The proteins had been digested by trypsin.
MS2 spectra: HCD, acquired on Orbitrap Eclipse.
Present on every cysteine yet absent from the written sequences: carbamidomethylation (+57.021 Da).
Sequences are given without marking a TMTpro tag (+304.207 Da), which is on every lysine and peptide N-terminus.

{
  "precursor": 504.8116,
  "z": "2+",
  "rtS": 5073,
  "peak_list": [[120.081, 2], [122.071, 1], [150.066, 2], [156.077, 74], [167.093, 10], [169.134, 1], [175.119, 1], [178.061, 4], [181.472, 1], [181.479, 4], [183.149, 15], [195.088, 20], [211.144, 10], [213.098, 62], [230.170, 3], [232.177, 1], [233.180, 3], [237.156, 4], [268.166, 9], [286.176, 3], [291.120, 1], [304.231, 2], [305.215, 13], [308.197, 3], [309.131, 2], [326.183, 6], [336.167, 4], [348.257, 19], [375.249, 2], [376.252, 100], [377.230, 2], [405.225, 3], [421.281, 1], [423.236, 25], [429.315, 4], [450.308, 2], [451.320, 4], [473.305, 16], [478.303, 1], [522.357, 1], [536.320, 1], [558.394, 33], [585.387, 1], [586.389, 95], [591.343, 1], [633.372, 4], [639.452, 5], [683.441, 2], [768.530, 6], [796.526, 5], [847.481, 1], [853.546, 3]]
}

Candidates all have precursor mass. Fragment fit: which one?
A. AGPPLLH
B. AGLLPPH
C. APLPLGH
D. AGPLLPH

C, i.e. APLPLGH.

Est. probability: 0.99
Annotated peaks: y1 = 156.08, y2 = 213.10, y3 = 326.18, y4 = 423.24, y5 = 536.32, y6 = 633.37, b1 = 376.25, b2 = 473.31, b3 = 586.39, b4 = 683.44, b5 = 796.53, b6 = 853.55, y2-H2O = 195.09, y4-H2O = 405.23, a1 = 348.26, a3 = 558.39, a5 = 768.53, int PL-CO = 183.15, int PL = 211.14, int PLG = 268.17, int PLP = 308.20, int PLPL = 421.28, int PLPLG = 478.30, tag ion = 305.22